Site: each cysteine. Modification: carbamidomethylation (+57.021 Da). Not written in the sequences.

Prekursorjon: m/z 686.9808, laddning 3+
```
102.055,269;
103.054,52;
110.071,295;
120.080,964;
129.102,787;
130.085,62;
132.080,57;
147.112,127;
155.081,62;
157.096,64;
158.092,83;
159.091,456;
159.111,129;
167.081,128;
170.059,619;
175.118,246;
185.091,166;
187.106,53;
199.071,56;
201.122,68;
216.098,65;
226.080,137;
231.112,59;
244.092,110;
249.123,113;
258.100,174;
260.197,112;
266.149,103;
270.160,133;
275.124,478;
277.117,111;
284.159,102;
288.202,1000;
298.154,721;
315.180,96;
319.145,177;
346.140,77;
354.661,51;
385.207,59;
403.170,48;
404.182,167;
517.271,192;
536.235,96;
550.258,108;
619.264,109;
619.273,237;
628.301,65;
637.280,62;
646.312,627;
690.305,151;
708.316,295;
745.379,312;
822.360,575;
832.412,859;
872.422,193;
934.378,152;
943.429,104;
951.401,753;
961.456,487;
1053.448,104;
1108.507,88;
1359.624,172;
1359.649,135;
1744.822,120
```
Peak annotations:
y1: 175.12
y2: 288.20
y4: 517.27
y5: 646.31
y6: 745.38
y7: 832.41
y8: 961.46
b2: 275.12
b4: 536.24
b5: 637.28
b5++: 319.15
b6: 708.32
b6++: 354.66
b7: 822.36
b8: 951.40
y1-NH3: 158.09
y5-H2O: 628.30
b3-H2O: 404.18
b5-H2O: 619.27
b6-H2O: 690.31
b7-NH3++: 403.17
b8-NH3: 934.38
int SV-CO: 159.11
int SV: 187.11
int NT: 216.10
int NE-H2O: 226.08
int NE: 244.09
int EF-CO: 249.12
int EF: 277.12
imm E: 102.06
imm H: 110.07
imm F: 120.08
Proposed peptide: HHFNTANEFESVENDLR
Assignment confidence: near certain, 99%
Mods: none
Formula: C88H127N27O31
Mass error: +0.7 ppm
Bond coverage: 13 of 16
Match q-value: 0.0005
Observed mass: 2057.921 Da
Order not shown by the fragments: F3-N4, N14-D15

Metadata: Proteins were digested with trypsin. Instrument: Q Exactive. Multiply charged fragments may be listed at their singly charged m/z, since the data were charge-deconvoluted.